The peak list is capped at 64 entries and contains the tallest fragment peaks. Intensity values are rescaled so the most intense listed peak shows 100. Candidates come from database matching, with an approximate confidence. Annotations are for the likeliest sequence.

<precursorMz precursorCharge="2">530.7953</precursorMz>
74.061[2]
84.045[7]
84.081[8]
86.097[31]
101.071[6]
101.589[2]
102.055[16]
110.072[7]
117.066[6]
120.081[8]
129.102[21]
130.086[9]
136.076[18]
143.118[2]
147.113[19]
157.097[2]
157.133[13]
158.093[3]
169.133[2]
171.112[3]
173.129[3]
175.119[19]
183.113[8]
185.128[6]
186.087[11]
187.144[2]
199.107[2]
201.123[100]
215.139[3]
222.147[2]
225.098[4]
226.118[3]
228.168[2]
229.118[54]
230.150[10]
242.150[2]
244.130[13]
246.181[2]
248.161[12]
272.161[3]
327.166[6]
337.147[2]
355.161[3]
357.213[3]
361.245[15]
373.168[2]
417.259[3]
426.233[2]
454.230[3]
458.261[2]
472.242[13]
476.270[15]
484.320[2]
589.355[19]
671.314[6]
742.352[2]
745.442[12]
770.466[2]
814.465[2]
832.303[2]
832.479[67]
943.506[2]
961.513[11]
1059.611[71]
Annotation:
m/z 74.061: immonium T
m/z 84.045: immonium E-H2O
m/z 84.081: immonium K-NH3
m/z 86.097: immonium L/I
m/z 102.055: immonium E
m/z 129.102: y1-H2O
m/z 130.086: y1-NH3
m/z 147.113: y1
m/z 157.097: internal GV
m/z 187.144: internal LT-CO
m/z 201.123: a2
m/z 215.139: internal LT
m/z 226.118: internal SGV-H2O
m/z 229.118: b2
m/z 230.150: y2-H2O
m/z 244.130: internal SGV
m/z 248.161: y2
m/z 355.161: b4-H2O
m/z 357.213: internal SGVI
m/z 361.245: y3
m/z 373.168: b4
m/z 454.230: b5-H2O
m/z 458.261: y4-H2O
m/z 472.242: b5
m/z 476.270: y4
m/z 589.355: y5
m/z 745.442: y7
m/z 814.465: y8-H2O
m/z 832.479: y8
m/z 943.506: y9-H2O
m/z 961.513: y9
Leading candidate: VESGVIDLTK (prob. 99%)
Elemental formula: C46H81N11O17
Error: -4.8 ppm
Intensity explained: 67%
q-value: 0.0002
Source protein: L-arabinitol 4-dehydrogenase (BJF96_g678, A0A2J8CNI0)
Position in protein: 333-342
Order not shown by the fragments: none

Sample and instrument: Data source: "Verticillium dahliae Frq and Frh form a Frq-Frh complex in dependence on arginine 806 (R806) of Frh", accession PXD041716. Sample origin: Verticillium dahliae JR2. Sample details: strain: JR2; material: mycelium; medium: simulated xylem medium; time: 2 days; extract: GFP pull-down eluate. The protease used was trypsin. The instrument used was Q Exactive HF. Peaks come from MaxQuant's processed lists, in which most multiply charged fragments are given as 1+.